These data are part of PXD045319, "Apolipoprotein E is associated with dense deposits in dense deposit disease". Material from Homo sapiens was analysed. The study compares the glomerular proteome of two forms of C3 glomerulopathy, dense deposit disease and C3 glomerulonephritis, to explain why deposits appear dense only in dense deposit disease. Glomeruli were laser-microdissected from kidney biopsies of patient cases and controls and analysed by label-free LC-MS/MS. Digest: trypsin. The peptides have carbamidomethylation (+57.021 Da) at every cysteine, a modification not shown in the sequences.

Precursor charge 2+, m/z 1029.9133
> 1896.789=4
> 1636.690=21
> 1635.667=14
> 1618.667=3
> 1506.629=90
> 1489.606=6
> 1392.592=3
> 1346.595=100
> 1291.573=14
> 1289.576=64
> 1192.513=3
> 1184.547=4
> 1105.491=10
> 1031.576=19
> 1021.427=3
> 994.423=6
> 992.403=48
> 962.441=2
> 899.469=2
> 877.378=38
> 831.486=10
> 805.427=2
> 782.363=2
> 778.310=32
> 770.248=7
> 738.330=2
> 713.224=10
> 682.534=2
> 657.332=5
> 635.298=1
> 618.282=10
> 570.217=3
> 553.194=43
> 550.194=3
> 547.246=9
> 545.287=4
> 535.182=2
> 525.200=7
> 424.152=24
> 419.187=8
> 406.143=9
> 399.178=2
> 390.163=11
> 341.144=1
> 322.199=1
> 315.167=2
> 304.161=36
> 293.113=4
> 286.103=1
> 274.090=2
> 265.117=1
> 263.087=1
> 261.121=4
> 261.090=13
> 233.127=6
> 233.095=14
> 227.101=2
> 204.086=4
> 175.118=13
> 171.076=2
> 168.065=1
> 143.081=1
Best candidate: M[Dioxidation]PYECGPSLDVCAQDER 0.90
Elemental formula: C82H127N23O33S3 | Theoretical neutral mass: 2057.8129 Da | Precursor error: -0.4 ppm | Matched intensity: 83% | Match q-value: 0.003 | Protein: Complement component C7 (C7, P10643) | Neutral mass: 2057.812 Da | Residues whose order the peaks leave open: M1-P2
Fragment annotation:
> 1896.789=4 "unassigned"
> 1636.690=21 "unassigned"
> 1635.667=14 "y14"
> 1618.667=3 "unassigned"
> 1506.629=90 "y13"
> 1489.606=6 "y13-17"
> 1392.592=3 "unassigned"
> 1346.595=100 "y12"
> 1291.573=14 "unassigned"
> 1289.576=64 "y11"
> 1192.513=3 "y10"
> 1184.547=4 "unassigned"
> 1105.491=10 "y9"
> 1031.576=19 "unassigned"
> 1021.427=3 "unassigned"
> 994.423=6 "unassigned"
> 992.403=48 "y8"
> 962.441=2 "unassigned"
> 899.469=2 "unassigned"
> 877.378=38 "y7"
> 831.486=10 "unassigned"
> 805.427=2 "unassigned"
> 782.363=2 "unassigned"
> 778.310=32 "y6"
> 770.248=7 "b6"
> 738.330=2 "unassigned"
> 713.224=10 "b5"
> 682.534=2 "unassigned"
> 657.332=5 "unassigned"
> 635.298=1 "unassigned"
> 618.282=10 "y5"
> 570.217=3 "unassigned"
> 553.194=43 "b4"
> 550.194=3 "PYEC internal"
> 547.246=9 "y4"
> 545.287=4 "unassigned"
> 535.182=2 "b4-18"
> 525.200=7 "a4"
> 424.152=24 "b3"
> 419.187=8 "y3"
> 406.143=9 "b3-18"
> 399.178=2 "unassigned"
> 390.163=11 "PYE internal"
> 341.144=1 "unassigned"
> 322.199=1 "unassigned"
> 315.167=2 "unassigned"
> 304.161=36 "y2"
> 293.113=4 "YE internal"
> 286.103=1 "unassigned"
> 274.090=2 "unassigned"
> 265.117=1 "YE-28 internal"
> 263.087=1 "unassigned"
> 261.121=4 "PY internal"
> 261.090=13 "b2"
> 233.127=6 "PY-28 internal"
> 233.095=14 "a2"
> 227.101=2 "unassigned"
> 204.086=4 "unassigned"
> 175.118=13 "y1"
> 171.076=2 "unassigned"
> 168.065=1 "unassigned"
> 143.081=1 "unassigned"